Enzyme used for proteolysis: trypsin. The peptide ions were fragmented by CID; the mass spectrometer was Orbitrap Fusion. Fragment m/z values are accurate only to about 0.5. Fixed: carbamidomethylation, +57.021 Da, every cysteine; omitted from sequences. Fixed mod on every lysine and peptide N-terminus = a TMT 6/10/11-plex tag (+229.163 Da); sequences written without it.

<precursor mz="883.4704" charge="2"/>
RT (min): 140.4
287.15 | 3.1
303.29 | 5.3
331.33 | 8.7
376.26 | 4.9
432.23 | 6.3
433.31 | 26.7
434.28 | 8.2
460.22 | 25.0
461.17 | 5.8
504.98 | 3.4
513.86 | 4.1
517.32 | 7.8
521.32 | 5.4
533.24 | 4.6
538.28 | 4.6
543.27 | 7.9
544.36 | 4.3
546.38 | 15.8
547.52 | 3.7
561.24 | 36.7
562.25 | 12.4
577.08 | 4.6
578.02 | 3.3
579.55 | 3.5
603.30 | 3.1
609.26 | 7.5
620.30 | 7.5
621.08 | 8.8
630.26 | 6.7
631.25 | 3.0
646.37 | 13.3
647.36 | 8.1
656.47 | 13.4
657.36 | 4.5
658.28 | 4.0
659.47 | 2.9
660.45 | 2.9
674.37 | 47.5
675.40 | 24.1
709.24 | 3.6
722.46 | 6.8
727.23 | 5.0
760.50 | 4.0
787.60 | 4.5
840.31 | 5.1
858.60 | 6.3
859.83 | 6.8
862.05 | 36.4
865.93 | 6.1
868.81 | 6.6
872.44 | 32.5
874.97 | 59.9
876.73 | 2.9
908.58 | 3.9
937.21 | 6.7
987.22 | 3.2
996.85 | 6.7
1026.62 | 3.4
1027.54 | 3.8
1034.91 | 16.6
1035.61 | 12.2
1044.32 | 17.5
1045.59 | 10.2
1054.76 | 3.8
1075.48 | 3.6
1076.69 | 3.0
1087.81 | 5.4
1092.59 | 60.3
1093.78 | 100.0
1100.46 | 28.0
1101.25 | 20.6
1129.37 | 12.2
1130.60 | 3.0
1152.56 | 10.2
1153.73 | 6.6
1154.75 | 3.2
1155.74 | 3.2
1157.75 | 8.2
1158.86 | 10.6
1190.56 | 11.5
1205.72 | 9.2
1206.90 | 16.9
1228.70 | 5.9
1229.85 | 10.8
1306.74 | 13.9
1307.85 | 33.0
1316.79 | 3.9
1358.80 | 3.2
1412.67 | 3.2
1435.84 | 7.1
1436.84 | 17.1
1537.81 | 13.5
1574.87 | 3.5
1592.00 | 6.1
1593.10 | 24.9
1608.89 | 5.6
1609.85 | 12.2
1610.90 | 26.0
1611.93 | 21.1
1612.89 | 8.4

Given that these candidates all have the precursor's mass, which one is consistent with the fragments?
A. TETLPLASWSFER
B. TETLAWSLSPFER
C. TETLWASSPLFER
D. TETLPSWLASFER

D: TETLPSWLASFER.

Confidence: 99%
Peak assignments: y4 = 538.28; y5 = 609.26; y6 = 722.46; y7 = 908.58; y9 = 1092.59; y10 = 1205.72; y10(2+) = 603.30; y11 = 1306.74; y12 = 1435.84; b1 = 331.33; b2 = 460.22; b3 = 561.24; b4 = 674.37; b6 = 858.60; b7 = 1044.32; b8 = 1157.75; b9 = 1228.70; y2-NH3 = 287.15; y3-H2O = 433.31; y9-NH3 = 1075.48; b3-H2O = 543.27; b4-H2O = 656.47; b6-H2O = 840.31; b7-H2O = 1026.62; a1 = 303.29; a2 = 432.23; a3 = 533.24; a4 = 646.37; y3-H2O+i = 434.28; b2+i = 461.17; b3+i = 562.25; b4-H2O+i = 657.36; b4+i = 675.40